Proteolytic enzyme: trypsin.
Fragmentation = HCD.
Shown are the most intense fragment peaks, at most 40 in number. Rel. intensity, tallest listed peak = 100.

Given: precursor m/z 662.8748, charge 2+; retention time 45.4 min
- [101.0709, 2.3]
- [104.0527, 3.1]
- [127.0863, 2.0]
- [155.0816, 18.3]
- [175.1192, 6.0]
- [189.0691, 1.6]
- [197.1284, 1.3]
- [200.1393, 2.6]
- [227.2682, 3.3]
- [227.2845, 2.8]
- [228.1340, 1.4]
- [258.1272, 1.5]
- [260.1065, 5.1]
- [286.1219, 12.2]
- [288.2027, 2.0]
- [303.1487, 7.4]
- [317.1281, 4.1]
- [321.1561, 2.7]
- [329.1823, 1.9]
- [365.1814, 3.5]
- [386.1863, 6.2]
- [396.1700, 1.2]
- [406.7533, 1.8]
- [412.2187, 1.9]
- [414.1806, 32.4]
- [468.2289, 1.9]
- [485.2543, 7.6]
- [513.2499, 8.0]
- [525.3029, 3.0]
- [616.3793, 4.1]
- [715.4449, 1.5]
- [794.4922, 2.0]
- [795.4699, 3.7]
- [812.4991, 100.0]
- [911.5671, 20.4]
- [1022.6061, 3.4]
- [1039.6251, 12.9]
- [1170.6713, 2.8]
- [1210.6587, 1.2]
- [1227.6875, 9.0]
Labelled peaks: 175.1192 = y1 +R, 288.2027 = y2 +I, 616.3793 = y5 +SQL, 715.4449 = y6 +V, 812.4991 = y7 +P, 406.7533 = y7^2, 911.5671 = y8 +V, 1039.6251 = y9 +Q, 1170.6713 = y10 +M, 1227.6875 = y11 +G, 155.0816 = b2 +PG, 286.1219 = b3 +M, 414.1806 = b4 +Q, 513.2499 = b5 +V, 794.4922 = y7-H2O, 795.4699 = y7-NH3, 1022.6061 = y9-NH3, 1210.6587 = y11-NH3, 396.1700 = b4-H2O, 127.0863 = a2, 258.1272 = a3, 386.1863 = a4, 485.2543 = a5, 189.0691 = int. GM, 197.1284 = int. VP, 200.1393 = int. QV-CO, 228.1340 = int. QV, 260.1065 = int. MQ, 317.1281 = int. GMQ, 329.1823 = int. SQL, 412.2187 = int. PVSQ, 525.3029 = int. PVSQL, 101.0709 = imm Q, 104.0527 = imm M
Best hit: PGMQVPVSQLIR
ID confidence: 99%
PTMs: none; Calculated monoisotopic mass: 1323.7333 Da; Precursor error: +1.3 ppm; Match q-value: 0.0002; Neutral mass: 1323.735 Da; Order not shown by the fragments: S8-L10